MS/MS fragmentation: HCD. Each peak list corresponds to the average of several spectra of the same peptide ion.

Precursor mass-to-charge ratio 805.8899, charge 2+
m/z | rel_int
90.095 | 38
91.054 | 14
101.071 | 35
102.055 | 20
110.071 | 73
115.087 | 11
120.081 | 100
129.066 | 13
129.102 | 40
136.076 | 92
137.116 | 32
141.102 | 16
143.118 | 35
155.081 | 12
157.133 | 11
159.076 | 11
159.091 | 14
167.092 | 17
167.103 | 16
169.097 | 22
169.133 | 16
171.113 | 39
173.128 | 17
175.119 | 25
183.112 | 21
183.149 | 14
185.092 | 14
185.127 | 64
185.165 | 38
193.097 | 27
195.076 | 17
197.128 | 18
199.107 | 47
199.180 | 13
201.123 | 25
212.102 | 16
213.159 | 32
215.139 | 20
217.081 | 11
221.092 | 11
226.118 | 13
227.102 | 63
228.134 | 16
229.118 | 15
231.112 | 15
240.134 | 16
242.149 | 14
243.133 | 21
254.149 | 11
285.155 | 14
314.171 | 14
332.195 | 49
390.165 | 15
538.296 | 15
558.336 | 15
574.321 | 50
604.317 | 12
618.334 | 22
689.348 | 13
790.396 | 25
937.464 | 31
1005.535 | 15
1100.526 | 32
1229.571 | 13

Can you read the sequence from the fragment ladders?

A precursor at m/z 805.8899 with charge 2+ means a neutral mass of 1609.765 Da.

y-ion ladder, read starting at the C-terminus, from H2O plus a proton (19.018):
y1 185.127: +166.109 = R(+10.01)
y2 332.195: +147.068 = F
y4 574.321: +242.126 = a gap (could be E + L/I, or K + N, in either order)
y5 689.348: +115.027 = D
y6 790.396: +101.048 = T
y7 937.464: +147.068 = F
y8 1100.526: +163.062 = Y
y9 1229.571: +129.045 = E
Spacing between the final y ion and MH+: 381.20 = an unread stretch

b-ion series, N-terminus onward, starting at 1.007 (a proton):
b2 171.113: +170.106 = a gap (could be A + V, or G + L/I, in either order)
b3 285.155: +114.042 = N

Joining the ladders at b 285.155 and y 1229.571: 97.05 = P

So far the sequence reads [170.106 Da]NPEYFTD[242.126 Da]FR[+10.0083], with masses in place of the unread parts.

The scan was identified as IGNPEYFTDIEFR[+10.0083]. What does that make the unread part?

170.106 = IG (calculated 170.106)
242.126 = IE (calculated 242.127)
Total: 1609.765 Da calculated, 1609.765 Da from the precursor.

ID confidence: high
Peaks accounted for: 120.081: imm F, 136.076: imm Y, 185.127: y1+, 574.321: y4+, 332.195: y2+, 171.113: b2+, 143.118: a2+, 1100.526: y8+, 937.464: y7+, 790.396: y6+, 102.055: imm E, 390.165: PEY internal, 285.155: b3+, 1229.571: y9+, 689.348: y5+